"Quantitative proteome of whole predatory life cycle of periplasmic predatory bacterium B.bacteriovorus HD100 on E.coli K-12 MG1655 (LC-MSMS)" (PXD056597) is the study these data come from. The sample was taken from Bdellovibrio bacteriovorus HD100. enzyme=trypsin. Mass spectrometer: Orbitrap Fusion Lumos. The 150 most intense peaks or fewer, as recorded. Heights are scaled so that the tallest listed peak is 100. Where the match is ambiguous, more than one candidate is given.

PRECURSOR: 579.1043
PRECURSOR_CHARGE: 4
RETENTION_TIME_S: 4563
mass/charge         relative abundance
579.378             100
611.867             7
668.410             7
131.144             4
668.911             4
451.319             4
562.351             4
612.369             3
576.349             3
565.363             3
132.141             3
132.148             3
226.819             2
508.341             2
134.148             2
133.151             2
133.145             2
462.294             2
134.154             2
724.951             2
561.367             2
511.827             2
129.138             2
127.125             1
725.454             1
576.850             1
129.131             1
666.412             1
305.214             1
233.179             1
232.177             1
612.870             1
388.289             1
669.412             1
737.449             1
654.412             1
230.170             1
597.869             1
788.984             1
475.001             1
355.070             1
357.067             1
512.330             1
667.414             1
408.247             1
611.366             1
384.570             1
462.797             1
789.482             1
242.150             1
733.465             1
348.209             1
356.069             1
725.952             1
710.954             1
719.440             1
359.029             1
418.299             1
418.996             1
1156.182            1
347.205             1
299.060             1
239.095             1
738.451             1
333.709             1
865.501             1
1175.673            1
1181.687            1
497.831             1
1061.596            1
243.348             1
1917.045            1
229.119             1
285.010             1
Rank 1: [TMTpro]-EGK[TMTpro]VEALLQATGGK[TMTpro]
Confidence: 99%
Molecular formula: C84[13C]21H180N20[15N]6O30
Calculated monoisotopic mass: 2312.3885 Da
Precursor mass error: -0.2 ppm
Share of listed intensity explained: 38%
Measured neutral mass: 2312.388 Da
Peak labels:
* 611.867 = b6^2
* 668.410 = b7^2
* 131.144 = reporter ion
* 668.911 = b7^2+i
* 451.319 = y1
* 612.369 = b6^2+i
* 576.349 = b5^2
* 565.363 = y3
* 132.141 = reporter ion
* 132.148 = reporter ion
* 508.341 = y2
* 134.148 = reporter ion
* 133.151 = reporter ion
* 133.145 = reporter ion
* 462.294 = b3^2
* 134.154 = reporter ion
* 724.951 = b8^2
* 511.827 = b4^2
* 129.138 = reporter ion
* 127.125 = reporter ion
* 725.454 = b8^2+i
* 576.850 = b5^2+i
* 129.131 = reporter ion
* 666.412 = y4
* 305.214 = tag ion
* 612.870 = b6^2+2i
* 669.412 = b7^2+2i
* 737.449 = y5
* 788.984 = b9^2
* 512.330 = b4^2+i
* 667.414 = y4+i
* 462.797 = b3^2+i
* 789.482 = b9^2+i
* 242.150 = int(LQ)
* 725.952 = b8^2+2i
* 719.440 = y5-H2O
* 738.451 = y5+i
* 333.709 = y4^2
* 865.501 = y6
* 229.119 = int(VE)